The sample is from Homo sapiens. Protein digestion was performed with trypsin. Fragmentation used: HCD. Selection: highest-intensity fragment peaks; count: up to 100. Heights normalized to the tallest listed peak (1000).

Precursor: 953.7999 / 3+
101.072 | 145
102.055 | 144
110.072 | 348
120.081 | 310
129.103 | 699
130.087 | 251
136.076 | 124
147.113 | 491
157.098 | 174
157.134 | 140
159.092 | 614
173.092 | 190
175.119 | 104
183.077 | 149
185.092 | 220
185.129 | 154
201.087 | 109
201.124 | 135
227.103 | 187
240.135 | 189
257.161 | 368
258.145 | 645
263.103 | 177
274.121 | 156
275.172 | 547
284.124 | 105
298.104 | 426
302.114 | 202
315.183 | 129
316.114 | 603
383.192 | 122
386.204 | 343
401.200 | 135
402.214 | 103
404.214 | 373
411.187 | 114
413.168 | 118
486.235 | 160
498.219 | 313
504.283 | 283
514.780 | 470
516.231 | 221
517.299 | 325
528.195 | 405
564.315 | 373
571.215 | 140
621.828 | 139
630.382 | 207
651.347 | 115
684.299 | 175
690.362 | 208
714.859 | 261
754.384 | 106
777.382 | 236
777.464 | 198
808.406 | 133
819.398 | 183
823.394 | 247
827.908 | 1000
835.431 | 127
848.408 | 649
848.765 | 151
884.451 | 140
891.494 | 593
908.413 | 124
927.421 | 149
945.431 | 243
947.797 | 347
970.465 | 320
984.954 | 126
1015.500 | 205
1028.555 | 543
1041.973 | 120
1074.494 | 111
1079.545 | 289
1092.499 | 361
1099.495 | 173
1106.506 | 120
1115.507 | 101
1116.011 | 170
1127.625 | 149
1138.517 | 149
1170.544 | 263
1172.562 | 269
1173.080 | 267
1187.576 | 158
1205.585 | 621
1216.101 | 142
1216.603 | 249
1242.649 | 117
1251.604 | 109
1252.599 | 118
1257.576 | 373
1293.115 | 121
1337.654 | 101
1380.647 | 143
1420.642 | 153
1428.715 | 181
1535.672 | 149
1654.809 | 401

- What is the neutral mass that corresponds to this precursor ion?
  Neutral mass = 3 × (m/z − 1.00728) = 2858.378 Da.

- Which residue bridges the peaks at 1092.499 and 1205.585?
  Observed difference: 113.086. Matching residue: leucine or isoleucine (L/I). Residue mass: 113.084.

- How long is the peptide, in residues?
  24 amino acid residues.

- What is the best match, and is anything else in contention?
  EADLSWKDFLPEGEDVHNFLLEQK (0.99)

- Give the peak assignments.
  imm. Q	101.072
a1+	102.055
imm. H	110.072
imm. F	120.081
y1-H2O+	129.103
y1-NH3+	130.087
y1+	147.113
imm. W	159.092
a2+	173.092
b2-H2O+	183.077
b2+	201.087
internal-LS	201.124
internal-PE	227.103
y2-H2O+	257.161
y2-NH3+	258.145
internal-DF	263.103
internal-SW	274.121
y2+	275.172
internal-PEG	284.124
b3-H2O+	298.104
internal-WK	315.183
b3+	316.114
y3-H2O+	386.204
internal-SWK	402.214
y3+	404.214
b4-H2O+	411.187
internal-PEGE	413.168
b5-H2O+	498.219
internal-KDFL	504.283
y8++	514.780
b5+	516.231
y4+	517.299
internal-PEGED	528.195
y9++	564.315
y10++	621.828
y5+	630.382
b6-H2O+	684.299
y12++	714.859
y14-NH3++	819.398
y14++	827.908
y21+++	848.765
y15++	884.451
y7+	891.494
b8-H2O+	927.421
b8+	945.431
prec-H2O+++	947.797
b17++	984.954
y17++	1015.500
y8+	1028.555
b18++	1041.973
b9-H2O+	1074.494
y18++	1079.545
b9+	1092.499
b19-H2O++	1106.506
b19++	1115.507
b19++ 13C	1116.011
y9+	1127.625
b10-H2O+	1187.576
b10+	1205.585
y20++	1216.101
y20++ 13C	1216.603
y10+	1242.649
b22++	1293.115
y12+	1428.715
y14+	1654.809